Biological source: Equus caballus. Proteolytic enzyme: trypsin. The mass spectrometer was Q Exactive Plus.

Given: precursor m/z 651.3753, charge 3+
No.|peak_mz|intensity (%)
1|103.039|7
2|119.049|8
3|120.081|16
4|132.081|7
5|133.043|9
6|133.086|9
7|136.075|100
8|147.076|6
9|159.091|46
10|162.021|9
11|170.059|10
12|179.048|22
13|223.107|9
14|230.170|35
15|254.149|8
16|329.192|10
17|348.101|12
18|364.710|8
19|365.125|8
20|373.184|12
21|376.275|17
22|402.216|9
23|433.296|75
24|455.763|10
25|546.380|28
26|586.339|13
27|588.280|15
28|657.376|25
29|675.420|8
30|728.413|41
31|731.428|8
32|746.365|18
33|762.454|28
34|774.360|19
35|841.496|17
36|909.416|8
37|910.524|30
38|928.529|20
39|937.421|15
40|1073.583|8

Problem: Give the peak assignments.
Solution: 376.275 = y1; 433.296 = y2; 546.380 = y3; 675.420 = y4; 762.454 = y5; 586.339 = b3; 657.376 = b4; 728.413 = b5; 841.496 = b6; 928.529 = b7; 910.524 = b7-H2O; 1073.583 = b8-H2O; 136.075 = immonium Y; 230.170 = tag ion

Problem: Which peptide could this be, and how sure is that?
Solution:
- [TMT6plex]-LNEAALSYVSEIGK[TMT6plex] [99%]

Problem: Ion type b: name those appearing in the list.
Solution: b3, b4, b5, b6 and b7.

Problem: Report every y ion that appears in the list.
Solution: y1, y2, y3, y4 and y5.